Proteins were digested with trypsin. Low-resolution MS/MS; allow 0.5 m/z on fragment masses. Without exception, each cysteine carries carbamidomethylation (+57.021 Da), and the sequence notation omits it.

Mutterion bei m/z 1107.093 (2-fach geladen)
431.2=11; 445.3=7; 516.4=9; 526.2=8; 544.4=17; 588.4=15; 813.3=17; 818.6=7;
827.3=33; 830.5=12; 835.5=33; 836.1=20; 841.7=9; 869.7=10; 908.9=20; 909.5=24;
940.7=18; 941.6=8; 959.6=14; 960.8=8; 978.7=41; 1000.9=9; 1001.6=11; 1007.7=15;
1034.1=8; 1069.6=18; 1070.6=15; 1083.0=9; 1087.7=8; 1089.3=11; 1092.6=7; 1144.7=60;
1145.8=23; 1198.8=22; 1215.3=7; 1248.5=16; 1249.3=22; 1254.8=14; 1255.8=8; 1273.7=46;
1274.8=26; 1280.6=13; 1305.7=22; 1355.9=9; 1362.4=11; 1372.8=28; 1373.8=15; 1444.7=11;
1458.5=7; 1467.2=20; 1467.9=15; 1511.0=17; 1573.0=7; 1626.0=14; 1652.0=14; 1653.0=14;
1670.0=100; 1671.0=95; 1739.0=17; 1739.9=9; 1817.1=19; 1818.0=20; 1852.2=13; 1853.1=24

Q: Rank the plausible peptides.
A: IVALFPEAVEGQENQLLNTK (prob. 99%)

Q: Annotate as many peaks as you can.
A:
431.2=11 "?"; 445.3=7 "?"; 516.4=9 "a5"; 526.2=8 "b5-H2O"; 544.4=17 "b5"; 588.4=15 "y5"; 813.3=17 "?"; 818.6=7 "?";
827.3=33 "?"; 830.5=12 "y7"; 835.5=33 "y15²⁺"; 836.1=20 "?"; 841.7=9 "b8"; 869.7=10 "?"; 908.9=20 "?"; 909.5=24 "?";
940.7=18 "b9"; 941.6=8 "?"; 959.6=14 "y8"; 960.8=8 "y8 M+1"; 978.7=41 "?"; 1000.9=9 "?"; 1001.6=11 "?"; 1007.7=15 "?";
1034.1=8 "?"; 1069.6=18 "b10 or y9-H2O"; 1070.6=15 "?"; 1083.0=9 "?"; 1087.7=8 "y9"; 1089.3=11 "?"; 1092.6=7 "?"; 1144.7=60 "y10";
1145.8=23 "y10 M+1"; 1198.8=22 "?"; 1215.3=7 "?"; 1248.5=16 "?"; 1249.3=22 "?"; 1254.8=14 "b12"; 1255.8=8 "?"; 1273.7=46 "y11";
1274.8=26 "y11 M+1"; 1280.6=13 "?"; 1305.7=22 "?"; 1355.9=9 "y12-NH3 or a13"; 1362.4=11 "?"; 1372.8=28 "y12"; 1373.8=15 "y12 M+1"; 1444.7=11 "?";
1458.5=7 "?"; 1467.2=20 "?"; 1467.9=15 "?"; 1511.0=17 "?"; 1573.0=7 "y14"; 1626.0=14 "b15"; 1652.0=14 "y15-H2O"; 1653.0=14 "y15-H2O M+1";
1670.0=100 "y15"; 1671.0=95 "y15 M+1"; 1739.0=17 "b16"; 1739.9=9 "b16 M+1"; 1817.1=19 "y16"; 1818.0=20 "y16 M+1"; 1852.2=13 "b17"; 1853.1=24 "?"

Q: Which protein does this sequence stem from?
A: Formate dehydrogenase (NWMN_0121, A0A0H3KDH5), residues 3 to 22.

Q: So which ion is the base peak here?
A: The identity of the m/z 1670.0 peak is y15: the last 15 residues (PEAVEGQENQLLNTK), charge 1+.

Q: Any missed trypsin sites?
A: Missed cleavages: none.

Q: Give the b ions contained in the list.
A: b5, b8, b9, b12, b15, b16 and b17.